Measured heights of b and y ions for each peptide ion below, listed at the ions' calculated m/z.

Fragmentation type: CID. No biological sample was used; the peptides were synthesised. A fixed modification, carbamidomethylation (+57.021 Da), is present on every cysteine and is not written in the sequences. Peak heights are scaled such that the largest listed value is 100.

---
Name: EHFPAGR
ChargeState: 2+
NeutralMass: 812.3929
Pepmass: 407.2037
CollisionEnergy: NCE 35
mzs: [400.2303, 547.2987, 267.1088, 414.1772, 342.6824, 303.1775, 175.1190, 232.1404, 639.2885, 274.1530, 511.2299, 684.3576, 320.1479, 582.2671, 256.1186, 291.6372]
intensities: [100, 95, 37, 25, 14, 4, 4, 3, 1, 1, 1, 1, 1, 1, 1, 1]
ann: ["y4", "y5", "b2", "b3", "y6++", "y3", "y1", "y2", "b6", "y5++", "b4", "y6", "b6++", "b5", "b4++", "b5++"]

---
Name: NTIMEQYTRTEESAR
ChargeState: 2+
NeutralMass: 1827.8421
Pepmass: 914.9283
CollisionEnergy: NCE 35
mzs: [1496.6686, 620.7994, 1367.6260, 692.3210, 462.2307, 333.1881, 1654.7377, 1137.5358, 807.3831, 880.3869, 750.8410, 717.3236, 329.1819, 591.2733, 1583.7006, 685.3207, 1238.5834, 1240.5917, 848.4221, 827.8725, 792.3539, 556.7702, 1369.6343, 857.9069, 424.7147, 475.2385, 460.2224, 569.2715, 1112.5331, 949.4697, 981.4346, 1500.6747, 684.3167]
intensities: [100, 97, 89, 64, 62, 59, 46, 43, 32, 23, 19, 17, 16, 16, 14, 14, 10, 9, 9, 8, 8, 7, 6, 6, 6, 6, 5, 5, 5, 5, 3, 2, 1]
ann: ["b12", "y10++", "b11", "y6", "y4", "y3", "b14", "b9", "y13++", "b7", "y12++", "b6", "b3", "y5", "b13", "y11++", "b10", "y10", "y7", "b14++", "b13++", "y9++", "y11", "y14++", "y7++", "y8++", "b4", "b9++", "y9", "y8", "b8", "y12", "b11++"]

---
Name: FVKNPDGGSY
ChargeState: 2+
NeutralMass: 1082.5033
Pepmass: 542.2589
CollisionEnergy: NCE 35
mzs: [837.3737, 247.1441, 709.2787, 595.2358, 489.2820, 902.4366, 451.7220, 815.4046, 701.3617, 269.1132, 182.0812, 375.2391, 758.3832, 936.4421, 383.1561, 326.1347, 468.7247, 498.1831, 586.3348, 408.2060, 419.1905, 379.6952, 351.1845]
intensities: [100, 21, 20, 11, 11, 10, 10, 7, 6, 5, 4, 4, 3, 3, 1, 1, 1, 1, 1, 1, 1, 1, 1]
ann: ["y8", "b2", "y7", "y6", "b4", "b9", "b9++", "b8", "b6", "y2", "y1", "b3", "b7", "y9", "y4", "y3", "y9++", "y5", "b5", "b8++", "y8++", "b7++", "b6++"]

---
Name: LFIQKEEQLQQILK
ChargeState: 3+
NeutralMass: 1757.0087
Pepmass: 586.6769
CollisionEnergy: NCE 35
mzs: [749.4354, 749.9169, 692.8934, 693.3748, 822.9696, 261.1598, 629.3455, 629.3981, 500.2953, 806.4589, 628.8641, 742.4822, 508.7742, 565.3162, 501.3395, 374.2438, 630.3973, 502.3024, 870.5407, 260.1969, 888.4825, 444.7449, 1016.5411, 373.2809, 371.7447, 435.7740, 759.4399, 1129.6252, 315.2027, 315.7023, 999.5833, 1128.6259, 1257.6837, 380.2236, 1256.7208, 1498.8264, 1385.7423]
intensities: [100, 100, 15, 15, 13, 9, 7, 7, 7, 5, 4, 4, 2, 2, 2, 2, 2, 1, 1, 1, 1, 1, 1, 1, 1, 1, 1, 1, 1, 1, 1, 1, 1, 1, 1, 1, 1]
ann: ["y12++", "b12++", "y11++", "b11++", "y13++", "b2", "b10++", "y5", "y8++", "b13++", "y10++", "y6", "b8++", "b9++", "y4", "b3", "b5", "b4", "y7", "y2", "b7", "b7++", "b8", "y3", "y6++", "y7++", "b6", "b9", "y5++", "b5++", "y8", "y9", "b10", "b6++", "y10", "b12", "b11"]

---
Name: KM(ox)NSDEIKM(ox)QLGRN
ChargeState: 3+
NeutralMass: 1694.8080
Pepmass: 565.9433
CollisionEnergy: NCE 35
mzs: [488.2738, 784.3638, 734.3614, 721.2821, 834.3662, 587.3260, 459.2674, 346.1833, 710.8461, 431.7318, 592.2396, 552.7952, 962.4612, 704.3340, 367.6843, 675.8232, 653.8246, 619.2812, 862.4564, 782.3845, 610.3086, 276.1376, 481.7342, 477.2126, 1104.5830, 390.1806, 417.6867, 289.1619, 975.5404, 296.6234, 230.1373, 294.1666, 361.1447, 1306.6420, 239.1099]
intensities: [100, 94, 65, 62, 57, 36, 35, 33, 33, 32, 31, 31, 22, 19, 14, 13, 12, 10, 9, 8, 7, 6, 5, 3, 3, 2, 2, 2, 1, 1, 1, 1, 1, 1, 1]
ann: ["y8++", "y13++", "y6", "b6", "b7", "y5", "y4", "y3", "y12++", "y7++", "b5", "y9++", "b8", "b12++", "y6++", "b11++", "y11++", "b10++", "y7", "b13++", "y10++", "b2", "b8++", "b4", "y9", "b3", "b7++", "y2", "y8", "b5++", "y4++", "y5++", "b6++", "y11", "b4++"]

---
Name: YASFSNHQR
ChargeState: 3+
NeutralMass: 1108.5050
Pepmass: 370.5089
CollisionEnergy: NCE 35
mzs: [438.2096, 473.7281, 235.1077, 394.6935, 321.1593, 322.1397, 303.1775, 641.3114, 440.2365, 220.6219, 277.6433, 175.1190, 554.2794, 404.1747, 469.2082, 556.2402, 788.3798, 807.3420, 670.2831]
intensities: [100, 31, 19, 4, 2, 2, 1, 1, 1, 1, 1, 1, 1, 1, 1, 1, 1, 1, 1]
ann: ["y7++", "y8++", "b2", "y6++", "y5++", "b3", "y2", "y5", "y3", "y3++", "y4++", "y1", "y4", "b7++", "b4", "b5", "y6", "b7", "b6"]

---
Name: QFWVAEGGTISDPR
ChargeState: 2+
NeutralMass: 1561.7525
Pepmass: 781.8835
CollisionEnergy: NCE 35
mzs: [272.1717, 1002.4850, 802.4053, 1291.5953, 931.4479, 1101.5535, 745.3839, 761.3617, 1287.6328, 474.2307, 462.2136, 587.3148, 561.2820, 1176.5684, 632.3191, 1089.5364, 387.1987, 688.3624, 818.3832, 644.3200, 976.4523, 276.1343, 875.4046, 551.2804, 373.1956, 466.2276, 1388.6481, 1434.7012]
intensities: [100, 85, 74, 64, 48, 30, 27, 26, 23, 21, 20, 18, 17, 16, 15, 15, 14, 14, 10, 9, 7, 5, 4, 2, 2, 1, 1, 1]
ann: ["y2", "y10", "y8", "b12", "y9", "y11", "y7", "b6", "y12", "y4", "b3", "y5", "b4", "b11", "b5", "b10", "y3", "y6", "b7", "y12++", "b9", "b2", "b8", "y11++", "y7++", "y9++", "b13", "y13"]

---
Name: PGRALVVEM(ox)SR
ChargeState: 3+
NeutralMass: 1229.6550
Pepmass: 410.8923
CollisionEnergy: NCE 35
mzs: [538.2290, 594.3722, 297.6897, 637.2974, 347.2239, 319.1523, 495.3038, 538.7977, 567.3084, 262.1510, 248.1555, 693.4406, 485.2629, 269.6181, 368.6866, 382.2197, 175.1190, 311.1826, 736.3658, 528.7789, 425.2286, 205.0968, 156.0949, 155.0815, 822.4832, 191.6135, 849.4499]
intensities: [100, 89, 77, 68, 63, 50, 39, 28, 22, 18, 18, 13, 12, 8, 7, 7, 5, 5, 4, 3, 2, 2, 1, 1, 1, 1, 1]
ann: ["y4", "b6", "b6++", "y5", "b7++", "y5++", "b5", "y9++", "y10++", "y2", "b5++", "b7", "b9++", "y4++", "y6++", "b4", "y1", "b3", "y6", "b10++", "y7++", "y3++", "b3++", "b2", "b8", "b4++", "y7"]